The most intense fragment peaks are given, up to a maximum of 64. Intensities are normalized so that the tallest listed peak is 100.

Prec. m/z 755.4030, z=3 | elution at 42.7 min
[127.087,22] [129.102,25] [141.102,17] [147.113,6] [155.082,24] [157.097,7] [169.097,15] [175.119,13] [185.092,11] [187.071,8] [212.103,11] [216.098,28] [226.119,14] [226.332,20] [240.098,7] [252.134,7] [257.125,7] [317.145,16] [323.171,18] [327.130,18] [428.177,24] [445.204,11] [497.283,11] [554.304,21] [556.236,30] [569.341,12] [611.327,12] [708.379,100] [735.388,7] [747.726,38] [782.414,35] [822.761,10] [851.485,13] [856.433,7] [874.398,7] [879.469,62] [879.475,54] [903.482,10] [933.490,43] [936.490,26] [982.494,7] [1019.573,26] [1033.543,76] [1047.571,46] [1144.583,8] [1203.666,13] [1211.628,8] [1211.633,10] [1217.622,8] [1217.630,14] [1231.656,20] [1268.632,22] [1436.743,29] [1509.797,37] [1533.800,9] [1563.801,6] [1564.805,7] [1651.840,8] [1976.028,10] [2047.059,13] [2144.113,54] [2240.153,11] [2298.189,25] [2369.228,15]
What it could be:
* AAQGARPGGLPAPSPGPPTSPGPAR (confidence 90%)
PTMs: none | Elemental formula: C98H158N32O30 | Error: +2.2 ppm | Intensity explained: 36% | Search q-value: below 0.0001 | Neutral mass: 2263.187 Da
Fragment ions:
[127.087,22][?] [129.102,25][?] [141.102,17][?] [147.113,6][?] [155.082,24][?] [157.097,7][?] [169.097,15][?] [175.119,13][y1] [185.092,11][?] [187.071,8][?] [212.103,11][int. PGG] [216.098,28][?] [226.119,14][int. GPA] [226.332,20][?] [240.098,7][?] [252.134,7][int. PGP] [257.125,7][int. AQG] [317.145,16][?] [323.171,18][int. PGPA] [327.130,18][?] [428.177,24][?] [445.204,11][?] [497.283,11][y5] [554.304,21][?] [556.236,30][?] [569.341,12][?] [611.327,12][?] [708.379,100][?] [735.388,7][?] [747.726,38][?] [782.414,35][y8] [822.761,10][?] [851.485,13][a10] [856.433,7][?] [874.398,7][?] [879.469,62][y9] [879.475,54][b10] [903.482,10][?] [933.490,43][?] [936.490,26][y10] [982.494,7][?] [1019.573,26][a12] [1033.543,76][y11] [1047.571,46][b12] [1144.583,8][?] [1203.666,13][a14] [1211.628,8][?] [1211.633,10][?] [1217.622,8][?] [1217.630,14][y13] [1231.656,20][b14] [1268.632,22][?] [1436.743,29][?] [1509.797,37][?] [1533.800,9][?] [1563.801,6][?] [1564.805,7][?] [1651.840,8][?] [1976.028,10][?] [2047.059,13][?] [2144.113,54][?] [2240.153,11][?] [2298.189,25][?] [2369.228,15][?]

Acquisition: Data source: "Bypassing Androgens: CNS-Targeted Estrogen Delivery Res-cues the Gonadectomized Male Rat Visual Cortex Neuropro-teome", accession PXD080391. Sample: Rattus norvegicus. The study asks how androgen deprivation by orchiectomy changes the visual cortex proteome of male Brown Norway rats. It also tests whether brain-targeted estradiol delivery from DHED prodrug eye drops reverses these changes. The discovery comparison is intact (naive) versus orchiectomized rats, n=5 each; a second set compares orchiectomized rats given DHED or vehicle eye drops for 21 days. The sample: strain: Brown Norway; material: visual cortex. Digested with trypsin. Run on Orbitrap Exploris 480.